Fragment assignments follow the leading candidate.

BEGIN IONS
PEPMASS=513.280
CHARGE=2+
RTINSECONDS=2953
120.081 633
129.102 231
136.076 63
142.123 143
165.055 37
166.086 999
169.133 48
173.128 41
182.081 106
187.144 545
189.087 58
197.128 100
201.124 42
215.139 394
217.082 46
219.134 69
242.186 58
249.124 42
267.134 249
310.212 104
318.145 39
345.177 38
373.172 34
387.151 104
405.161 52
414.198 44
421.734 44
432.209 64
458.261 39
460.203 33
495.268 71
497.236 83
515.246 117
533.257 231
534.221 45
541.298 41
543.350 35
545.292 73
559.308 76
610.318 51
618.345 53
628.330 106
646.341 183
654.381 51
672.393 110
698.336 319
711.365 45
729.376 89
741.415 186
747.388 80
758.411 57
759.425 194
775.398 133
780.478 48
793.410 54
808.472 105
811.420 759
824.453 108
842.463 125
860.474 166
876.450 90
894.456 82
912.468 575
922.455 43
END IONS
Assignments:
ion	m/z
y1 +F	166.086
y2 +T	267.134
y6	698.336
y7 +I	811.420
y8 +T	912.468
b2 +IT	215.139
b5 +IKS	543.350
b6 +E	672.393
b7 +S	759.425
b8 +T	860.474
y2-H2O	249.124
y7-H2O	793.410
y8-H2O	894.456
b2-H2O	197.128
b3-H2O	310.212
b6-H2O	654.381
b7-H2O	741.415
b8-H2O	842.463
b8-H2O(2+)	421.734
a2	187.144
ST internal	189.087
SE internal	217.082
IK internal	242.186
KSE internal	345.177
SEST internal	405.161
KSES internal	432.209
IKSE internal	458.261
imm(F)	120.081
Candidate: ITIKSESTF
Chance of being right: 99%
PTMs: none
Theoretical neutral mass: 1024.5441 Da
Matched intensity: 67%
Species: Homo sapiens

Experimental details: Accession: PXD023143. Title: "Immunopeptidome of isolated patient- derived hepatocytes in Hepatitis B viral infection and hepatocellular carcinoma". The sample comes from Homo sapiens. Recorded for this sample: extract: HLA-I bound peptides (immunoprecipitation). The peptides under study were measured in the absence of a protease digestion step. MS/MS on Orbitrap Fusion Lumos, fragmentation by HCD.